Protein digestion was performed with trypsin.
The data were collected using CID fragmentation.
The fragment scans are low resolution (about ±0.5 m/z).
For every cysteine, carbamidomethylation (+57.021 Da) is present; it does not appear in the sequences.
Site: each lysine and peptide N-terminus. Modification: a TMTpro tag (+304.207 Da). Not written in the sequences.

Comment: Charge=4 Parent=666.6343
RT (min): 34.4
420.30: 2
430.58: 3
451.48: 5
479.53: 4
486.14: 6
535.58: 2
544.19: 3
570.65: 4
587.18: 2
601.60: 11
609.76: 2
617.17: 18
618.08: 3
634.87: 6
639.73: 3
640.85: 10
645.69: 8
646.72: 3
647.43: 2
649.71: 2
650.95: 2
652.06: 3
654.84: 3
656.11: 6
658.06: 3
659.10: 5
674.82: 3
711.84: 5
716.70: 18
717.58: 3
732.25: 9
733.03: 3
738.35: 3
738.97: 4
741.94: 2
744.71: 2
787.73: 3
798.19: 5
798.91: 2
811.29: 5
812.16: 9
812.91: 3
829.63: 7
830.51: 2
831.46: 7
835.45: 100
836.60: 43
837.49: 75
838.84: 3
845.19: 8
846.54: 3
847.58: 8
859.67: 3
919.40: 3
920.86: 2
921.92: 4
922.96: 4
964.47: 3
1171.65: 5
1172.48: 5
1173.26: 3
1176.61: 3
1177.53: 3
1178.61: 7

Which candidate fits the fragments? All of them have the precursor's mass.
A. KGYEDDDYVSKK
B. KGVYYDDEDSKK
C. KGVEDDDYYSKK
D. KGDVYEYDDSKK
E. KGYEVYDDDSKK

Answer: A

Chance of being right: 0.99
Interpreted peaks:
601.60: b5^2
617.17: y5^2
716.70: b7^2
732.25: y7^2
847.58: b9^2